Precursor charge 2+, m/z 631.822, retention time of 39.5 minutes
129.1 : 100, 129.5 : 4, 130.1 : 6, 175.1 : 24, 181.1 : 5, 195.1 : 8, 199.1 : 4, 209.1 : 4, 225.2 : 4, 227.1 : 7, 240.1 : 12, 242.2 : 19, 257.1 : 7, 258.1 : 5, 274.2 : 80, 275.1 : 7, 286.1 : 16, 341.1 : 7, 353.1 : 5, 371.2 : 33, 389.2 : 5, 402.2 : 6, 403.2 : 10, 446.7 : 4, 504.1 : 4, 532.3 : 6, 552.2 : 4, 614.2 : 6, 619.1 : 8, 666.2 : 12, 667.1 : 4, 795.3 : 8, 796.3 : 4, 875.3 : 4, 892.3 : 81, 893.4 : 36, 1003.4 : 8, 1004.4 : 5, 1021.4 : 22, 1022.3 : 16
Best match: LKEPENYDVR, probability 99%
Chemical formula: C55H87N15O19; Calculated mass: 1261.6303 Da; Matched intensity: 62%; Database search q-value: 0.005; From protein: NADPH-dependent aldehyde reductase YqhD (yqhD, Q46856); Residues: 232-241; Measured neutral mass: 1261.629 Da; Order not fixed by the main ion series: L1-K2
Peak identities: y1 = 175.1, b2-NH3 = 225.2, b2 = 242.2, y2-NH3 = 257.1, y2 = 274.2, b3-H2O = 353.1, b3 = 371.2, y3 = 389.2, y7++ = 446.7, y4 = 552.2, y5 = 666.2, y5 isotope = 667.1, y6 = 795.3, y6 isotope = 796.3, y7-NH3 = 875.3, y7 = 892.3, y7 isotope = 893.4, y8-H2O = 1003.4, y8 = 1021.4, y8 isotope = 1022.3

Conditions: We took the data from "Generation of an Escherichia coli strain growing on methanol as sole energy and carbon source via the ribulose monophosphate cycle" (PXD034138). Material from Escherichia coli was analysed. Sample details: material: cells. Protein digestion was performed with trypsin. The mass spectrometer used for acquisition was Orbitrap Fusion Lumos. Expect fragment mass errors of up to 0.5 m/z.